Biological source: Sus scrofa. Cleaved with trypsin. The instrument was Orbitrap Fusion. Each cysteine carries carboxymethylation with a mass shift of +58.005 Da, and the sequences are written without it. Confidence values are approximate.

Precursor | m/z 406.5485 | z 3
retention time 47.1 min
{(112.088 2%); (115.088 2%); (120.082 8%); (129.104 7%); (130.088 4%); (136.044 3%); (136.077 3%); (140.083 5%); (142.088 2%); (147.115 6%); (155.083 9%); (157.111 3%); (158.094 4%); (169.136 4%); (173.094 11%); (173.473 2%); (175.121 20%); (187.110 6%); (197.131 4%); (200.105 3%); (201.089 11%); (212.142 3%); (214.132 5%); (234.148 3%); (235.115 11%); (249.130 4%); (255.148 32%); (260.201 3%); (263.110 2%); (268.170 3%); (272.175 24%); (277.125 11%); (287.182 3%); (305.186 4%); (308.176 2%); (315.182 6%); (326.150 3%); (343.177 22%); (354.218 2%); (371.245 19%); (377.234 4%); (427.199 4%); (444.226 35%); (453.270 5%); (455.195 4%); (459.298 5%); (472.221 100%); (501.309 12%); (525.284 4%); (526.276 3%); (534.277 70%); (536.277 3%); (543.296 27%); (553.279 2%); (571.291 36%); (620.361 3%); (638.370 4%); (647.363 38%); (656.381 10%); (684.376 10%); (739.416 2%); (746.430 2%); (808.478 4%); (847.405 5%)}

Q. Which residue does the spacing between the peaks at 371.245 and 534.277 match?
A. Gap of 163.032 observed, consistent with residue mass 163.030 for methionine (M) with dioxidation.

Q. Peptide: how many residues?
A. Peptide length = 10 residues.

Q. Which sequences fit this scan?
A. RGEEVLM(diox)VPR
Conf.: 0.90

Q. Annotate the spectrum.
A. [(112.09, "imm. R-NH3"), (157.11, "y(1)-H2O"), (158.09, "y(1)-NH3"), (169.14, "int(VP-CO)"), (175.12, "y(1)"), (197.13, "int(VP)"), (214.13, "b(2)"), (235.12, "int(M(diox)V-CO)"), (249.13, "int(LM(diox)-CO)"), (255.15, "y(2)-NH3"), (263.11, "int(M(diox)V)"), (272.18, "y(2)"), (277.13, "int(LM(diox))"), (315.18, "a(3)"), (326.15, "b(3)-NH3"), (343.18, "b(3)"), (354.22, "y(3)-NH3"), (371.25, "y(3)"), (444.23, "a(4)"), (455.20, "b(4)-NH3"), (472.22, "b(4)"), (534.28, "y(4)"), (543.30, "a(5)"), (553.28, "b(5)-H2O"), (571.29, "b(5)"), (647.36, "y(5)"), (656.38, "a(6)"), (684.38, "b(6)"), (746.43, "y(6)"), (847.41, "b(7)")]

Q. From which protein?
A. Alpha-1-B glycoprotein (A0A8D1N1G2), residues 259 to 268 (not unique: other genes encoding it, 3).

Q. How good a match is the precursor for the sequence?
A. Error +0.2 ppm vs. calculated m/z 406.5484.

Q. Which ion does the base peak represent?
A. The signal at m/z 472.221 is annotated b(4): the first 4 residues (RGEE), charge 1+.

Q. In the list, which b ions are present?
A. b2, b3, b4, b5, b6 and b7.